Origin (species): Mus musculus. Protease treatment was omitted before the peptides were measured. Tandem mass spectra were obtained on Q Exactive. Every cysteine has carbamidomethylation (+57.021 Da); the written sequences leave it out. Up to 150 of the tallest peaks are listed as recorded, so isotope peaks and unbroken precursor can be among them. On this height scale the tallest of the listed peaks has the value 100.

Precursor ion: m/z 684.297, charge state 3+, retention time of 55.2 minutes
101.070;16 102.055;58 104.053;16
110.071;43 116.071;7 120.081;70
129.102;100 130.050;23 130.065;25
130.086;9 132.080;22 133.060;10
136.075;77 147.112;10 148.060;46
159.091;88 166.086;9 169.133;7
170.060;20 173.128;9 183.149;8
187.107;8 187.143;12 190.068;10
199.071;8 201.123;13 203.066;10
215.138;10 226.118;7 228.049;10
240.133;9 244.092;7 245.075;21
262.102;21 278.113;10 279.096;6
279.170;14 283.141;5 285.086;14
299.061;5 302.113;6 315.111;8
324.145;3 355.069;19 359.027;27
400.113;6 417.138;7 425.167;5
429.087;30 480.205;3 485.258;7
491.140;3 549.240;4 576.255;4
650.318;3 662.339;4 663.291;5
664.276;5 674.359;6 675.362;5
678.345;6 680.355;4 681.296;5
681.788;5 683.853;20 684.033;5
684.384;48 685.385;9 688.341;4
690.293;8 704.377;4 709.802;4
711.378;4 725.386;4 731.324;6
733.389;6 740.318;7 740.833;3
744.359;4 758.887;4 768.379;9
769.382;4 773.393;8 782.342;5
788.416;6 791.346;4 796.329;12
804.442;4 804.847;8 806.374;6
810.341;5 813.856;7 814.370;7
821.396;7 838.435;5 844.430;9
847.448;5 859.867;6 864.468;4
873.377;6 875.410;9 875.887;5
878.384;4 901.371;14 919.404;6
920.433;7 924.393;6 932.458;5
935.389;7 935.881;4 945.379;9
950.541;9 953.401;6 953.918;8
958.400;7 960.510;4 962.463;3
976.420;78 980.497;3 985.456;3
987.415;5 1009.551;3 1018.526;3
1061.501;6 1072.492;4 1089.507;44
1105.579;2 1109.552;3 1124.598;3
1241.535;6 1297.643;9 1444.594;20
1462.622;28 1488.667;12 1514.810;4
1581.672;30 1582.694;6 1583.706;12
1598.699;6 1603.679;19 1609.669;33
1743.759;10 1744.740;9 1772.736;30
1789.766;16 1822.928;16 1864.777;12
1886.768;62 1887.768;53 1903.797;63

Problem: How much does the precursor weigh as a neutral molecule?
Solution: Using (m/z − 1.00728) × 3, the mass is 2049.869 Da.

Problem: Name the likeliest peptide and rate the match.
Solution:
- WDDMEKIWHHTFYNE: secure

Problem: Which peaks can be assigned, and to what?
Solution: imm E at 102.055; imm M at 104.053; imm H at 110.071; imm F at 120.081; y1-H2O at 130.050; imm Y at 136.075; y1 at 148.060; imm W at 159.091; y2-H2O at 244.092; y2-NH3 at 245.075; y2 at 262.102; int YN at 278.113; b2 at 302.113; int WH at 324.145; b3 at 417.138; y3 at 425.167; int DDME at 491.140; int HTFY at 549.240; b10-NH3²⁺ at 681.296; b11-H2O²⁺ at 731.324; b11²⁺ at 740.318; b12-H2O²⁺ at 804.847; y6 at 810.341; b12²⁺ at 813.856; b7-NH3 at 901.371; y14-NH3²⁺ at 924.393; b9 at 1241.535; b11-NH3 at 1462.622; b12-NH3 at 1609.669; b13-NH3 at 1772.736; b13 at 1789.766; y14 at 1864.777; b14-NH3 at 1886.768; b14-NH3 13C at 1887.768; b14 at 1903.797